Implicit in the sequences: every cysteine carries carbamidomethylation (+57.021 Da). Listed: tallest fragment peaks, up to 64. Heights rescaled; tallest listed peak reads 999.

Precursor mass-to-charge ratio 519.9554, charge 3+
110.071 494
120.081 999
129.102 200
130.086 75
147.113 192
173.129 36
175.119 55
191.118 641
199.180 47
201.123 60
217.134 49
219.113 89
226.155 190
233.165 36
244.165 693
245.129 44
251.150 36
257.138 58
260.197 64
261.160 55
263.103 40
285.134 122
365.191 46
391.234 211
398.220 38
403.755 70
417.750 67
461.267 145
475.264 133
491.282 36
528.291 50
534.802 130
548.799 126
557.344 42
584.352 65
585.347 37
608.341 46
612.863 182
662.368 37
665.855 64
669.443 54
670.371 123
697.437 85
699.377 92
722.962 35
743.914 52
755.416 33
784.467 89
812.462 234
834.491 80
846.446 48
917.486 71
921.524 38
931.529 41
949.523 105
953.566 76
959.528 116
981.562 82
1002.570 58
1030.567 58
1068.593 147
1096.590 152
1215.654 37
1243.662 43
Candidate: AFDIRSINLHFPK
P(correct): 99%
Modifications: none | Theoretical neutral mass: 1556.8463 Da | Precursor mass error: -1.3 ppm | Precursor neutral mass: 1556.844 Da | Order taken from the database: I4-I7
Ion assignments: y_1 (147.113); y_2 (244.165); y_3 (391.234); y_4 (528.291); y_6 (755.416); y_10++ (612.863); y_11++ (670.371); y_12++ (743.914); b_2 (219.113); b_8 (917.486); b_9 (1030.567); y_1-H2O (129.102); y_1-NH3 (130.086); y_2-H2O (226.155); a_2 (191.118); a_9 (1002.570); int. SI-CO (173.129); int. SI (201.123); int. FP-CO (217.134); int. FP (245.129); int. LH (251.150); int. HF-CO (257.138); int. FD (263.103); int. HF (285.134); int. NLH (365.191); int. LHF (398.220); imm H (110.071); imm F (120.081)

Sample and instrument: Experimental condition: run type: standard. Acquired with HCD fragmentation. Sample: chemically synthesised peptides.